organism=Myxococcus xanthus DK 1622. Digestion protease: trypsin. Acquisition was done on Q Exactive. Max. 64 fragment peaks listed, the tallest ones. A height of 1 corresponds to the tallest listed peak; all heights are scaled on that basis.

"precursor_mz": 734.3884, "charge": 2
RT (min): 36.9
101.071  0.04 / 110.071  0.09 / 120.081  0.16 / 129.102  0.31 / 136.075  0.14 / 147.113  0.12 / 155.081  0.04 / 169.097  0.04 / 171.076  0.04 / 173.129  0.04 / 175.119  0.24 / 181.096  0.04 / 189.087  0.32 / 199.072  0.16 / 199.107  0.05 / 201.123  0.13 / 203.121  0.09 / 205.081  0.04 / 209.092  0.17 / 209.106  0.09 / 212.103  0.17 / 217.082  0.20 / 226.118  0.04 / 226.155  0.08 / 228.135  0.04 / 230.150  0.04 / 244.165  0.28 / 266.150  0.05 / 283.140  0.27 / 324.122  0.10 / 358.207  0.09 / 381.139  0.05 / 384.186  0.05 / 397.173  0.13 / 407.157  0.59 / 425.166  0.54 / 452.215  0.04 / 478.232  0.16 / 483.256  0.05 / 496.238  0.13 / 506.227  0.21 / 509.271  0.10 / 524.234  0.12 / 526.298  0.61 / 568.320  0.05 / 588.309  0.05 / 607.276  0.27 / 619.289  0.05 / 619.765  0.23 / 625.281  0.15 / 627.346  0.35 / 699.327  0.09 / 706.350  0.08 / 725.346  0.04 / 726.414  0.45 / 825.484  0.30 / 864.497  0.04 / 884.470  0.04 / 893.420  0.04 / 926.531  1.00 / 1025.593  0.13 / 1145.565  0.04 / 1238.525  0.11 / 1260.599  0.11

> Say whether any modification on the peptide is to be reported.
Nope.

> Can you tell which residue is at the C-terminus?
Lysine, symbol K.

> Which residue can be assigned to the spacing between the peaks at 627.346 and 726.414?
Between the peaks lies a gap of 99.068, matching valine (V), for which the residue mass is 99.068.

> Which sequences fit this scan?
EPDTVTVVTPANPK
Probability: 99%

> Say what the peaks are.
y1-H2O (129.102), y1 (147.113), PA internal (169.097), TV-CO internal (173.129), DT-CO internal (189.087), DT-H2O internal (199.072), a2 (199.107), TV internal (201.123), b2-H2O (209.092), NP internal (212.103), DT internal (217.082), y2-H2O (226.155), y2 (244.165), PAN internal (283.140), b3-H2O (324.122), y3 (358.207), TPAN internal (384.186), b4-H2O (425.166), y5-NH3 (509.271), b5-H2O (524.234), y5 (526.298), b6-H2O (625.281), y6 (627.346), y7 (726.414), y8 (825.484), y9 (926.531), y10 (1025.593)

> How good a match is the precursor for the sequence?
Taking 734.3881 as the calculated m/z, the error equals +0.4 ppm.

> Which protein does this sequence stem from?
Lipoprotein (MXAN_0522, Q1DEY2), residues 36 to 49.